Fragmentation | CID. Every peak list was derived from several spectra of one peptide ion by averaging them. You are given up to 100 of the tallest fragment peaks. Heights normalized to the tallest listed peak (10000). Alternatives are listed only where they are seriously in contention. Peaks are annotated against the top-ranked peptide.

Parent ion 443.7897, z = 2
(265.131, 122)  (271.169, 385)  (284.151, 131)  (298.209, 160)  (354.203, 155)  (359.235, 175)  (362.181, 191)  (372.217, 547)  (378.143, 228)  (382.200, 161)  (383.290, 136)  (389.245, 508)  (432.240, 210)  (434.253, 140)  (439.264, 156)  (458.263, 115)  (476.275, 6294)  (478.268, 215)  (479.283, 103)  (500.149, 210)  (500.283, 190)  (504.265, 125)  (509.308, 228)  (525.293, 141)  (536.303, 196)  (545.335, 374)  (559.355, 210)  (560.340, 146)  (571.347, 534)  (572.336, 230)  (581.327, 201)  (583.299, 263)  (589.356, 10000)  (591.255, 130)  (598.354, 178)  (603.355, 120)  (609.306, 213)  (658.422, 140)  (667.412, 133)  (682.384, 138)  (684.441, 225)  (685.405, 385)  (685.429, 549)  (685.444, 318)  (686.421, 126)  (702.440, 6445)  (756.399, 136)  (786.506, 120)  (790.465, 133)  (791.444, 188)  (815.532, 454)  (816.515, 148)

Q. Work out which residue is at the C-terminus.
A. R = arginine.

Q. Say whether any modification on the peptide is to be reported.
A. The answer is no.

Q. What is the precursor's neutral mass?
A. Result 885.565 Da; calc: (m/z − 1.00728) × 2.

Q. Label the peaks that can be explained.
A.
389.245  y3 +TLR
476.275  y4 +S
589.356  y5 +L
702.440  y6 +I
298.209  b3 +ALI
271.169  y2-NH3
372.217  y3-NH3
458.263  y4-H2O
571.347  y5-H2O
572.336  y5-NH3

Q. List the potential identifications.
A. ALILSTLR, confident

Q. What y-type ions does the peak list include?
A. y3, y4, y5 and y6.

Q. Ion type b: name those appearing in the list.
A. b3.

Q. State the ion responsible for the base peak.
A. The peak at m/z 589.356 comes from y5, that is, the last 5 residues (LSTLR), charge 1+.